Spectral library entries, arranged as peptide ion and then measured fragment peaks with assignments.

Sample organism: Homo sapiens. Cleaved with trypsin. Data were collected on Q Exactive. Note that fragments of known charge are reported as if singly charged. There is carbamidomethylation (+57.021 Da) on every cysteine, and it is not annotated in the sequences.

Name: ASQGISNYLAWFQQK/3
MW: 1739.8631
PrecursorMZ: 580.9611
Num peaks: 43
120.081 45 imm. F
129.102 27 y1-18
130.065 12
130.086 6 y1-17
132.077 12
136.075 100 imm. Y
147.112 10 y1
159.080 5
159.091 48 imm. W
160.031 8
170.060 11
204.654 6
217.645 6
226.082 9
231.932 5
234.128 6
243.108 12
258.122 13 AW internal
258.146 9 y2-17
275.171 6 y2
276.134 8 FQ internal
289.135 10
289.179 6
306.158 8
334.150 8
385.213 6
386.206 11 y3-17
403.233 7 y3
405.193 6 AWF internal
417.677 7
448.234 6
457.227 6
550.294 36 y4
563.260 7
676.346 7
736.379 9 y5
747.373 7
807.415 33 y6
820.462 21
821.377 7 b8
827.444 31
919.530 22
920.510 6 y7
Posterior probability: 99%